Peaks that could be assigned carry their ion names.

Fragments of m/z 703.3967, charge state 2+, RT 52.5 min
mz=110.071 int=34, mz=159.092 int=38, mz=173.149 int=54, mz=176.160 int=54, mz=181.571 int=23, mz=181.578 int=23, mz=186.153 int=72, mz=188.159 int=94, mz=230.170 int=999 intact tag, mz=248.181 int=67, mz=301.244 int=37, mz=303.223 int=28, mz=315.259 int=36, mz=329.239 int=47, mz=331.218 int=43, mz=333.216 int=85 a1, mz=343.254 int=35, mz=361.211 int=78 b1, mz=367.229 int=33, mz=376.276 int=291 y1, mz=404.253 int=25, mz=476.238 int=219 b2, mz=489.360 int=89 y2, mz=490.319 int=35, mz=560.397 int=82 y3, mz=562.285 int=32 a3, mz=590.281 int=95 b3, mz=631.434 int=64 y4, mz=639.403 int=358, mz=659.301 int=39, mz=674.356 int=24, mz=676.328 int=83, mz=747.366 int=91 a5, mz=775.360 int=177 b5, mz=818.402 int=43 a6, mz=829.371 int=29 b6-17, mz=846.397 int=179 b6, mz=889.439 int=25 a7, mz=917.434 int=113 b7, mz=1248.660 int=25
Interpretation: (tmt)-MDNNAAAIK(tmt)
Probability: 0.99
Next best: none
Modifications: a TMT 6/10/11-plex tag on the N-terminus and a TMT 6/10/11-plex tag on K9 | Mass error: -0.9 ppm | Matched intensity: 67% | Bond coverage: 7 of 8 | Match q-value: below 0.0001

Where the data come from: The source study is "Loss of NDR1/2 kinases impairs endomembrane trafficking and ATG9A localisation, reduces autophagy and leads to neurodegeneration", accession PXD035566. Sample from Mus musculus. The sample: strain: C57BL/6J background; material: hippocampus; time: postnatal day 20; extract: total proteome (phospho-enrichment flow-through), high-pH reversed-phase fraction; tmt mix: 5 control and 5 Ndr1/2 double knockout hippocampi; fraction: high-pH fraction 4. The enzyme used for digestion was trypsin. Spectra were acquired by HCD fragmentation; the instrument was Orbitrap Eclipse.